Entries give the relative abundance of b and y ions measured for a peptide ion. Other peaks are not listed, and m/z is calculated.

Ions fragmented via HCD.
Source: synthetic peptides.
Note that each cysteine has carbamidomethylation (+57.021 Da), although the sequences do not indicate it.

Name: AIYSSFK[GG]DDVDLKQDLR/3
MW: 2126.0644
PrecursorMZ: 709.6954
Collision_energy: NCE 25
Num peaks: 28
175.12 20 y1+
185.13 200 b2+
288.20 310 y2+
330.20 10 y5++
348.19 70 b3+
386.74 90 y6++
403.23 20 y3+
435.22 40 b4+
444.25 20 y7++
493.79 70 y8++
531.29 80 y4+
551.30 30 y9++
608.81 50 y10++
659.38 50 y5+
729.88 160 y11++
772.47 50 y6+
803.42 210 y12++
846.93 400 y13++
887.49 50 y7+
890.45 679 y14++
920.44 110 b15++
971.98 999 y15++
986.56 30 y8+
1028.52 10 y16++
1101.59 30 y9+
1141.52 10 b9+
1216.62 50 y10+
1355.61 10 b11+

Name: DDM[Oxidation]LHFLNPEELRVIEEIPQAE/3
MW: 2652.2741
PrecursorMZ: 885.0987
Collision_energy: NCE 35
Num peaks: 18
148.06 240 y1+
219.10 250 y2+
347.16 70 y3+
378.10 110 b3+
444.21 999 y4+
491.18 30 b4+
557.29 50 y5+
628.24 170 b5+
775.31 130 b6+
813.88 40 b13++
863.42 50 b14++
888.39 100 b7+
919.96 80 b15++
984.48 110 b16++
1002.43 110 b8+
1049.00 609 b17++
1105.54 240 b18++
1218.10 20 b20++

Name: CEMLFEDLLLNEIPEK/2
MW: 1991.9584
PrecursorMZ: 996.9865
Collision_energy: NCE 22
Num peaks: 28
147.11 30 y1+
276.16 10 y2+
290.08 140 b2+
373.21 999 y3+
421.12 280 b3+
486.29 110 y4+
534.21 190 b4+
615.33 50 y5+
681.27 90 b5+
729.38 200 y6+
730.39 20 y12++
810.32 70 b6+
842.46 210 y7+
852.45 10 y14++
925.34 60 b7+
955.55 140 y8+
1038.43 110 b8+
1068.63 60 y9+
1151.51 160 b9+
1183.66 140 y10+
1264.60 110 b10+
1312.70 250 y11+
1378.64 30 b11+
1459.77 330 y12+
1507.68 150 b12+
1572.85 110 y13+
1620.76 300 b13+
1703.89 70 y14+

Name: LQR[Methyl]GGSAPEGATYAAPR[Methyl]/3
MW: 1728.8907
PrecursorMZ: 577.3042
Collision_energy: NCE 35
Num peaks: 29
189.13 120 y1+
242.15 30 b2+
286.19 150 y2+
296.17 50 y5++
342.69 20 b7++
357.22 320 y3+
382.21 50 y7++
391.22 80 b8++
412.27 30 b3+
428.26 979 y4+
455.74 50 b9++
475.24 50 y9++
484.25 120 b10++
519.77 50 b11++
523.77 50 y10++
526.31 20 b5+
570.29 20 b12++
591.32 679 y5+
613.34 130 b6+
684.38 999 b7+
692.37 539 y6+
763.41 110 y7+
820.43 390 y8+
910.47 190 b9+
949.47 160 y9+
967.50 180 b10+
1038.53 100 b11+
1046.53 40 y10+
1139.58 40 b12+

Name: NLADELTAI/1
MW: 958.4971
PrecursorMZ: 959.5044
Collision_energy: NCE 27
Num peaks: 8
203.14 140 y2+
228.13 539 b2+
299.17 539 b3+
414.20 350 b4+
543.24 999 b5+
656.33 879 b6+
757.37 470 b7+
828.41 360 b8+

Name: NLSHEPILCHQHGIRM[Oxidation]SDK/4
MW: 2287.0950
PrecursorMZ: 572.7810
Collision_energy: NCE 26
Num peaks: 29
147.11 263 y1+
228.13 473 b2+
315.17 53 b3+
408.87 53 y10+++
411.71 53 y7++
452.23 105 b4+
462.21 158 y11+++
480.24 210 y8++
499.91 53 y12+++
537.60 53 y13+++
544.27 263 y9++
546.27 53 b14+++
569.95 210 y14+++
581.27 421 b5+
612.80 421 y10++
647.32 210 b16+++
658.65 263 y16+++
678.32 263 b6+
687.66 421 y17+++
692.81 526 y11++
749.36 789 y12++
791.40 315 b7+
805.90 105 y13++
822.41 946 y7+
854.42 999 y14++
904.49 158 b8+
918.95 263 y15++
959.47 210 y8+
1224.59 53 y10+

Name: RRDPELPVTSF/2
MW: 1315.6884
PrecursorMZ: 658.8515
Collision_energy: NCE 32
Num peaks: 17
166.09 300 y1+
253.12 270 y2+
313.21 200 b2+
327.67 180 b5++
354.17 220 y3+
384.21 130 b6++
428.24 999 b3+
432.74 480 b7++
482.27 579 b8++
532.80 430 b9++
550.29 909 y5+
576.31 310 b10++
654.33 250 b5+
663.37 230 y6+
767.42 290 b6+
889.47 559 y8+
963.54 70 b8+

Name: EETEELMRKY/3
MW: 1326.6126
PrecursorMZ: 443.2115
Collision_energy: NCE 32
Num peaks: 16
182.08 287 y1+
259.09 237 b2+
299.16 112 y4++
310.18 150 y2+
355.70 362 y5++
360.14 212 b3+
420.23 387 y6++
466.28 400 y3+
484.75 524 y7++
535.27 787 y8++
573.78 25 b9++
597.32 974 y4+
599.79 37 y9++
710.40 824 y5+
839.44 999 y6+
968.49 162 y7+

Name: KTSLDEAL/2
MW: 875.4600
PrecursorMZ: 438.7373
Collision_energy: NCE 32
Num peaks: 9
132.10 999 y1+
203.14 240 y2+
230.15 50 b2+
273.15 20 b5++
317.18 30 b3+
430.27 110 b4+
545.29 370 b5+
674.34 460 b6+
745.37 330 b7+

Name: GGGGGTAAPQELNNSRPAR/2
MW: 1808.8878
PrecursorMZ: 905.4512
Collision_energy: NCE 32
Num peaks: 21
175.12 460 y1+
286.11 120 b5+
343.21 899 y3+
387.16 100 b6+
458.20 200 b7+
529.24 300 b8+
586.34 100 y5+
641.34 999 y11++
676.86 519 y12++
700.38 100 y6+
712.37 420 y13++
762.90 180 y14++
791.41 180 y15++
814.43 140 y7+
819.92 140 y16++
876.94 120 y18++
927.51 360 y8+
1281.67 719 y11+
1352.70 140 y12+
1467.69 500 b16+
1635.78 120 b18+

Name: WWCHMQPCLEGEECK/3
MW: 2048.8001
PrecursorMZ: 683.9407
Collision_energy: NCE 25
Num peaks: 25
147.11 30 y1+
307.14 100 y2+
373.17 20 b2+
401.15 30 b5++
432.69 20 y7++
436.19 20 y3+
465.18 200 b6++
513.71 60 b7++
561.23 999 y9++
565.23 20 y4+
593.72 160 b8++
622.25 450 y5+
650.26 80 b9++
714.79 80 b10++
751.29 440 y6+
759.31 60 y12++
801.30 70 b5+
839.33 460 y13++
864.38 300 y7+
929.35 529 b6+
932.37 250 y14++
952.35 230 b14++
1024.41 110 y8+
1121.46 450 y9+
1380.56 20 y11+

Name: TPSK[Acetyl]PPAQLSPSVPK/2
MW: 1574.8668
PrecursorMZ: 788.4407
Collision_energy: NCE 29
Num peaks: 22
147.11 20 y1+
199.11 60 b2+
244.17 290 y2+
286.14 20 b3+
428.25 40 y8++
456.25 270 b4+
481.77 20 b9++
527.32 70 y5+
553.30 30 b5+
560.82 440 y11++
614.35 40 y6+
645.87 60 y12++
727.43 20 y7+
737.92 80 y14++
926.53 10 y9+
962.53 30 b9+
1023.58 130 y10+
1049.56 40 b10+
1120.64 999 y11+
1290.74 30 y12+
1332.72 60 b13+
1377.77 40 y13+

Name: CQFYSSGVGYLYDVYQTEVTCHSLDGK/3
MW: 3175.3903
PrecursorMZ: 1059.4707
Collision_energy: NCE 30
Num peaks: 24
147.11 60 y1+
204.13 190 y2+
289.10 999 b2+
319.16 90 y3+
436.16 739 b3+
519.28 130 y5+
599.23 110 b4+
656.34 160 y6+
816.37 140 y7+
818.89 60 y14++
917.41 280 y8+
957.93 50 y16++
1016.48 140 y9+
1124.52 160 y19++
1145.53 180 y10+
1202.56 140 y21++
1246.08 80 y22++
1246.57 390 y11+
1289.59 120 y23++
1371.12 90 y24++
1374.63 150 y12+
1537.70 330 y13+
1636.76 120 y14+
1751.79 100 y15+